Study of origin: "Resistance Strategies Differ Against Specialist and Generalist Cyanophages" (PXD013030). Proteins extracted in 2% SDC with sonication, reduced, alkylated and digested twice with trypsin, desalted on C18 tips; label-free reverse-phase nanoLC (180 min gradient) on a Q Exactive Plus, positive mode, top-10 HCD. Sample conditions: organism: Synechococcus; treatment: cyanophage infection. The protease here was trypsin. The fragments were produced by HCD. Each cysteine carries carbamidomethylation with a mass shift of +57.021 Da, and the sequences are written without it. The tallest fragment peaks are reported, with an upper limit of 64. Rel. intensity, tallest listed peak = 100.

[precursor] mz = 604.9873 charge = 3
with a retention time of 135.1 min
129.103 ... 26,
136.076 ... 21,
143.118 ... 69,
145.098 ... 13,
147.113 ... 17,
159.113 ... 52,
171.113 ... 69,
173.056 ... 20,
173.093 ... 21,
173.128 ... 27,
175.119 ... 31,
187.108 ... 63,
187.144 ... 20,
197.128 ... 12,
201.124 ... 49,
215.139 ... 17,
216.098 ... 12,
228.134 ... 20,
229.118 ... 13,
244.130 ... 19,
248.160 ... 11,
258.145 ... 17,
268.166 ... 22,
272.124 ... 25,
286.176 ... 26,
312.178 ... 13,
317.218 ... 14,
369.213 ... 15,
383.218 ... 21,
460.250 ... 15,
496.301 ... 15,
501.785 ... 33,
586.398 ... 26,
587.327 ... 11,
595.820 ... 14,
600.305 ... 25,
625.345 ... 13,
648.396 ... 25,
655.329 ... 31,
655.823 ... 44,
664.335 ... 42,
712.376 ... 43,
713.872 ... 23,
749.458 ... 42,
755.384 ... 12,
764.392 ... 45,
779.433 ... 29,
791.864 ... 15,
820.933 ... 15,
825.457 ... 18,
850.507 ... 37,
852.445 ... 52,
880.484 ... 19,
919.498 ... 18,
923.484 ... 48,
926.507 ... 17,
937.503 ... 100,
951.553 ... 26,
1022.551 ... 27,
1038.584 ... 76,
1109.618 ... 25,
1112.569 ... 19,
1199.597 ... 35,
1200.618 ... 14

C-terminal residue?
R, that is, arginine.

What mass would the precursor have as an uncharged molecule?
1811.940 Da, i.e. (m/z − 1.00728) × 3.

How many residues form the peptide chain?
It has 17 residues.

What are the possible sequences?
ATITVQSGETLSEIAHR
ID confidence: 99%

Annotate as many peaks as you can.
175.12 y1 +R; 312.18 y2 +H; 383.22 y3 +A; 496.30 y4 +I; 625.35 y5 +E; 712.38 y6 +S; 825.46 y7 +L; 926.51 y8 +T; 1112.57 y10 +GE; 1199.60 y11 +S; 600.31 y11 2+; 664.34 y12 2+ +Q; 713.87 y13 2+ +V; 764.39 y14 2+ +T; 820.93 y15 2+ +I; 173.09 b2 +AT; 286.18 b3 +I; 655.33 y12-H2O 2+; 655.82 y12-NH3 2+; 755.38 y14-H2O 2+; 268.17 b3-H2O; 369.21 b4-H2O; 145.10 a2

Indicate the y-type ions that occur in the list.
y1, y2, y3, y4, y5, y6, y7, y8, y10, y11, y12, y13, y14 and y15.

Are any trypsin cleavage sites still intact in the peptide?
No, none.

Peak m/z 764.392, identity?
The annotation at m/z 764.392 is y14 2+, which stands for the last 14 residues (TVQSGETLSEIAHR), charge 2+.